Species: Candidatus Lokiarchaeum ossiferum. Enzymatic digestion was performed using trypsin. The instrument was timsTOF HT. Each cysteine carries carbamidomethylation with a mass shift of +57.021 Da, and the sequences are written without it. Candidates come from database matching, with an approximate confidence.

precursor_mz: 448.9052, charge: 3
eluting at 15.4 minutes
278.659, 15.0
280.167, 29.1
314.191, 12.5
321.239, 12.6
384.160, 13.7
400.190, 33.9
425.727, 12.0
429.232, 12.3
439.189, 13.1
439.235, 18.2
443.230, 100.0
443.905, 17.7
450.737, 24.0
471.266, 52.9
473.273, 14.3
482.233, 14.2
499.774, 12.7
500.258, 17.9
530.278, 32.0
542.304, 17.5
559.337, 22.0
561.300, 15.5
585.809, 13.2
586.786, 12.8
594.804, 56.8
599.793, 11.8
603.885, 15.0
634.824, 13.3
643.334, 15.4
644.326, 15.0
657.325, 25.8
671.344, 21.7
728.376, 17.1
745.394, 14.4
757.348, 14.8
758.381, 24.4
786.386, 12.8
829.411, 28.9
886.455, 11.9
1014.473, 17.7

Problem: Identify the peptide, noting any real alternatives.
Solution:
#1 RENVTGEVERR	almost certain

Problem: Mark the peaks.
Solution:
280.167 → y4^2+
314.191 → y2-17
400.190 → b3
443.230 → b8^2+
482.233 → b4-17
530.278 → y9^2+
542.304 → y4-17
559.337 → y4
594.804 → y10^2+
657.325 → b6
671.344 → y5-17
728.376 → y6-17
745.394 → y6
758.381 → a7
786.386 → b7
829.411 → y7-17
1014.473 → b9

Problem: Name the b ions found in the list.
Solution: b3, b6, b7, b8 and b9.

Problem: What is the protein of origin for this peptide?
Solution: VCP-like ATPase (NEF87_004010, A0ABY6HW16), residues 303 to 313.